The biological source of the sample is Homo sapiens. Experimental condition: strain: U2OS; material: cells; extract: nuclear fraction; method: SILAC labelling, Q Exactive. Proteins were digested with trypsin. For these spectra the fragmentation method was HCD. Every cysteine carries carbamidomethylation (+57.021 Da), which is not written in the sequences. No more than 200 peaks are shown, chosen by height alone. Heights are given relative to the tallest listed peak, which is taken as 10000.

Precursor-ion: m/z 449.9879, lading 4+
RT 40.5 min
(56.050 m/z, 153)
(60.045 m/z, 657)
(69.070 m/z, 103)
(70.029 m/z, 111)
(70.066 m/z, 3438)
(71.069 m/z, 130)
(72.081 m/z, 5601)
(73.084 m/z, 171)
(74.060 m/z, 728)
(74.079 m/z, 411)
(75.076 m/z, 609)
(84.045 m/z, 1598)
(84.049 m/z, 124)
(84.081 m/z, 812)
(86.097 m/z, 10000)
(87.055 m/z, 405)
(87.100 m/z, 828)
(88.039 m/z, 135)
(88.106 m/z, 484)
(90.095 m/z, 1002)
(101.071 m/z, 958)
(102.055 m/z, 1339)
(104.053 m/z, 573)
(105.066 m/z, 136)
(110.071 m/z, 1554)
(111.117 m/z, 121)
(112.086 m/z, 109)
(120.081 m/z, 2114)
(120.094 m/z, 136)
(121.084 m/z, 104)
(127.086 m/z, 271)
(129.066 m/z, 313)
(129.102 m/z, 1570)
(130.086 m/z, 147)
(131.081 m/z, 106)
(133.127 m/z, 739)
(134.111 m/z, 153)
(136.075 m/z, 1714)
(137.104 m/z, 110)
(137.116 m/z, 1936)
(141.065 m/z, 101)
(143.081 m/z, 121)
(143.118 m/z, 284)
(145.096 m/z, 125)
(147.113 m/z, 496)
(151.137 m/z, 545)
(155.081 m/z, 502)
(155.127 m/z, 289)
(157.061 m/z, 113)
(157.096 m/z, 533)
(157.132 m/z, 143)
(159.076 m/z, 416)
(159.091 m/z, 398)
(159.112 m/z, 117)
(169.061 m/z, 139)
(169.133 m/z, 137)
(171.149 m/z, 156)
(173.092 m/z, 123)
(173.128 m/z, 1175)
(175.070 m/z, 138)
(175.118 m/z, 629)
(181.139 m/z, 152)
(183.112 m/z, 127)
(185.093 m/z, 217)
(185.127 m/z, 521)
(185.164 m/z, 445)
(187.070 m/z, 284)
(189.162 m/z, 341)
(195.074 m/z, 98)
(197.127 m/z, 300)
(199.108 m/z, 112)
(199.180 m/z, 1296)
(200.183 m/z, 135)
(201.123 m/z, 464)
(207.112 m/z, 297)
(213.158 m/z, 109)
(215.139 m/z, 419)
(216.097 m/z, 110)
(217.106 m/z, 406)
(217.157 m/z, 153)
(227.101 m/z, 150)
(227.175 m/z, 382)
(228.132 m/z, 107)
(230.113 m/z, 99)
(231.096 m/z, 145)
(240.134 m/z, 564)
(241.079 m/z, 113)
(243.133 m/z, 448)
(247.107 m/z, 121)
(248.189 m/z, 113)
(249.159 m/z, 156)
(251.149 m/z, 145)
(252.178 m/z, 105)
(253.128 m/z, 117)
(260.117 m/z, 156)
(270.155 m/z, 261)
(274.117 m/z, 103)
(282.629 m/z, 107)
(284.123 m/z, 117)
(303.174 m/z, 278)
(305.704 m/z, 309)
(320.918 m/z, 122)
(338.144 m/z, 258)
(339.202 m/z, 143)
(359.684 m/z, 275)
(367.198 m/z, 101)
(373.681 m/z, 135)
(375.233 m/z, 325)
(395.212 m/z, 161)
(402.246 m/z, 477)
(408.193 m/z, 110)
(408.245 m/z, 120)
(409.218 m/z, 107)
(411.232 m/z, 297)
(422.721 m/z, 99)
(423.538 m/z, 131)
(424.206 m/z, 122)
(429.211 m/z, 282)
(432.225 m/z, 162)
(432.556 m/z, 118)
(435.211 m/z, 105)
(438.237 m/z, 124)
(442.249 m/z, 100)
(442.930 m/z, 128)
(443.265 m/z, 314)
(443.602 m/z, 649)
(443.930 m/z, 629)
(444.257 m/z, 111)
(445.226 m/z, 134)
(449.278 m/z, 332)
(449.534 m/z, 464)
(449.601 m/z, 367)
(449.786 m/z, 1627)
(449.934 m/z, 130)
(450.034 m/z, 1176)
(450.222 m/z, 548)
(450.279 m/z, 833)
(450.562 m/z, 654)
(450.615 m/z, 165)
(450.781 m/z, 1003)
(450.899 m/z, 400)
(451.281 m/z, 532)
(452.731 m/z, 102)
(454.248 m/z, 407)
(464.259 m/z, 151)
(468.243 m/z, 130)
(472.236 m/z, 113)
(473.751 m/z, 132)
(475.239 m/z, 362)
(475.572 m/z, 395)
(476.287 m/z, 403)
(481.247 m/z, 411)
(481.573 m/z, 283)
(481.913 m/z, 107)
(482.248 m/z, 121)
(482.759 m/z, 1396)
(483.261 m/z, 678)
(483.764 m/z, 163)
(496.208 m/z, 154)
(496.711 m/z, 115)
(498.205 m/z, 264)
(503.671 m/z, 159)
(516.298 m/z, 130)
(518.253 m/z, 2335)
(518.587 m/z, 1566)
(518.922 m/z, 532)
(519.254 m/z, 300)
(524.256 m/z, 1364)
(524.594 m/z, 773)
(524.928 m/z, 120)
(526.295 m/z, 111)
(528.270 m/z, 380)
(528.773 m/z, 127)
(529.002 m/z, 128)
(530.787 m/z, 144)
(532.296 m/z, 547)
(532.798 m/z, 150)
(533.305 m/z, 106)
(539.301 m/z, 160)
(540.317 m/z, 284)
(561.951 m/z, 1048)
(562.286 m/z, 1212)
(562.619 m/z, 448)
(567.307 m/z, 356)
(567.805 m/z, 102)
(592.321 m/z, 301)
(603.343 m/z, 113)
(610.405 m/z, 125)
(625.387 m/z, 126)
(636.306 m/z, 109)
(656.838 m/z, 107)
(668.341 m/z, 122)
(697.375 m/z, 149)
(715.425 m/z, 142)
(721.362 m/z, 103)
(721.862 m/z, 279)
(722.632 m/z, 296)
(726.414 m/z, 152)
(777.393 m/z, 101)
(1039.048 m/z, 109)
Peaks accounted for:
V immonium 72.081
V immonium iso1 73.084
E-H2O immonium 84.045
K-NH3 immonium 84.081
L/I immonium 86.097
L/I immonium iso1 87.100
Q immonium 101.071
E immonium 102.055
M immonium 104.053
H immonium 110.071
R-NH3 immonium 112.086
y1 175.118
a2 199.180
a2 iso1 200.183
b2 227.175
y4²⁺ 270.155
y2 303.174
y9³⁺ 395.212
y3 402.246
y10³⁺ 438.237
y11³⁺ 481.247
int(KKQM) 516.298
y12³⁺ 524.256
y12³⁺ iso1 524.594
y12³⁺ iso2 524.928
y8²⁺ 528.270
y8²⁺ iso1 528.773
y4 539.301
y13³⁺ 561.951
y13³⁺ iso1 562.286
y13³⁺ iso2 562.619
y9²⁺ 592.321
y10²⁺ 656.838
y5 668.341
y11²⁺ 721.362
Best match: LLEEEKKQMEHVQR
P(correct): 99%
Chemical formula: C76H129N23O25S
Calculated mass: 1795.9251 Da
Mass error: -1.4 ppm
Source protein: THO complex subunit 2 (THOC2, Q8NI27)
Taxon: Homo sapiens